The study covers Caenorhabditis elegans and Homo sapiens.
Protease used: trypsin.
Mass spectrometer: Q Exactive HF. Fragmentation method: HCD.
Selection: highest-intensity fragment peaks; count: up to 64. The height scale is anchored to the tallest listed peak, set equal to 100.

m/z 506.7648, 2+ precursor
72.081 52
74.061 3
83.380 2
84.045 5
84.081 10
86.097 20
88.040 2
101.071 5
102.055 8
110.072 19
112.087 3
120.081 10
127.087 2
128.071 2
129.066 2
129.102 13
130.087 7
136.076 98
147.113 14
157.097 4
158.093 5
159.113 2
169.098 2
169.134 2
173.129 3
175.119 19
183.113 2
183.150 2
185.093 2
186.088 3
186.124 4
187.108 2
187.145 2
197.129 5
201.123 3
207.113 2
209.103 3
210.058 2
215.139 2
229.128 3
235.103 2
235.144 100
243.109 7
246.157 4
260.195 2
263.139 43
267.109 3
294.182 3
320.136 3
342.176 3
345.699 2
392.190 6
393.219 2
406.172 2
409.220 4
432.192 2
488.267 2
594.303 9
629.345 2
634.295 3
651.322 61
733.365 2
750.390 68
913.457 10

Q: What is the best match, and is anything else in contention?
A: VYVGGQYAR
ID confidence: 0.99
Could also be: n/a

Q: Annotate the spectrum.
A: y1 (175.119), y2 (246.157), y3 (409.220), y5 (594.303), y6 (651.322), y7 (750.390), y8 (913.457), b2 (263.139), y1-NH3 (158.093), y2-NH3 (229.128), y3-NH3 (392.190), y6-NH3 (634.295), y7-NH3 (733.365), a2 (235.144), internal VG-CO (129.102), internal VG (157.097), internal GQ (186.088), internal GGQ (243.109), internal VGGQ (342.176), internal GGQY (406.172), immonium V (72.081), immonium Q-NH3 (84.045), immonium Q (101.071), immonium R-NH3 (112.087), immonium Y (136.076)

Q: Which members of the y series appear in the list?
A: y1, y2, y3, y5, y6, y7 and y8.